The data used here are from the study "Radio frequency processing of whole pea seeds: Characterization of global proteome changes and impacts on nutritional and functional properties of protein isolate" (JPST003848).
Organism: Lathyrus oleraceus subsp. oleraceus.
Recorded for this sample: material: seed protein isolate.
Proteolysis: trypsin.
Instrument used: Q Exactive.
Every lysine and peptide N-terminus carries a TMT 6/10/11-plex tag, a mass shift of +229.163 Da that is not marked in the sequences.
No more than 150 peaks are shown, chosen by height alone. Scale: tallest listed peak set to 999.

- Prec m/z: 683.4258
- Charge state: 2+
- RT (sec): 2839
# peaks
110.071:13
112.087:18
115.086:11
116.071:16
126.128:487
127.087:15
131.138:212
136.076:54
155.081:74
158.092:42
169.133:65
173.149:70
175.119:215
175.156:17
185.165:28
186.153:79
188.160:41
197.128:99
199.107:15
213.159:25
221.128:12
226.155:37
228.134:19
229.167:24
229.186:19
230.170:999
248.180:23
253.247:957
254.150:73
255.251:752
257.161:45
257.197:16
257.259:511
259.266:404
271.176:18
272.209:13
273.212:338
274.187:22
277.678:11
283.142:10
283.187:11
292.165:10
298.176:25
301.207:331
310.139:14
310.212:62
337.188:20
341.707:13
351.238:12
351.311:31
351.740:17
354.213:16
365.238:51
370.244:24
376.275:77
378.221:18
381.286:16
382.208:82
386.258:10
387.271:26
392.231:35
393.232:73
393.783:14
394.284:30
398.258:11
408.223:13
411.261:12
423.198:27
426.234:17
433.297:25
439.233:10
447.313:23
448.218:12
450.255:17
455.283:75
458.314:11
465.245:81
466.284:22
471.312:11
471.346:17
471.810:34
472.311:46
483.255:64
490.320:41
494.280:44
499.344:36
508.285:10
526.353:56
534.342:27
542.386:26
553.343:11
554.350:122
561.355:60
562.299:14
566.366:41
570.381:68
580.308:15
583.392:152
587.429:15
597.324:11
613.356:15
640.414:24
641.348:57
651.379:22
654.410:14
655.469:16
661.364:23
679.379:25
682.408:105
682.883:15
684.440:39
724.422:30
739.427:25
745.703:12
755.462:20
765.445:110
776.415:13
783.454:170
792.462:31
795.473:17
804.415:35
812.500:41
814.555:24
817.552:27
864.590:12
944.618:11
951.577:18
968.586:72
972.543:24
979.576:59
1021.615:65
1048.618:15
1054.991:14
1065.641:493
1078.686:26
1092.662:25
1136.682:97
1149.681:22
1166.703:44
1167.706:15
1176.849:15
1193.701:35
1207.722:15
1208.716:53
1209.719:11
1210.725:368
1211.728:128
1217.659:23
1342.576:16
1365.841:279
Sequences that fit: {"APGVQTPVIVR": "99%"}
PTMs: only the fixed ones
Elemental formula: C59[13C]4H109N16[15N]O16
Monoisotopic mass: 1364.8343 Da
Error: +2.0 ppm
Bonds covered: 8 of 10
Matched peaks: cleaved tag = 230.170 | y_10 = 1065.641 | reporter ion = 126.128 | a_1 = 273.212 | b_1 = 301.207 | parent = 1365.841 | y_1 = 175.119 | reporter ion = 131.138 | b_6 = 783.454 | y_5 = 583.392 | b_4 = 554.350 | b_6-H2O = 765.445 | internal PGVQ = 382.208 | b_3 = 455.283 | internal PGV = 254.150 | y_9 = 968.586 | internal PGVQT = 483.255 | internal PVI = 310.212 | b_8 = 979.576 | a_4 = 526.353 | y_2-NH3 = 257.161 | y_1-NH3 = 158.092 | y_7 = 812.500 | y_5-NH3 = 566.366 | y_3 = 387.271 | internal TPV = 298.176 | b_9 = 1092.662 | y_3-NH3 = 370.244 | y_2 = 274.187 | a_6 = 755.462 | a_8 = 951.577 | Imm-R-NH3 = 112.087 | internal VQTP = 426.234 | y_7-NH3 = 795.473 | y_10-NH3 = 1048.618 | internal PGVQTP = 580.308 | internal TPVI = 411.261 | b_2 = 398.258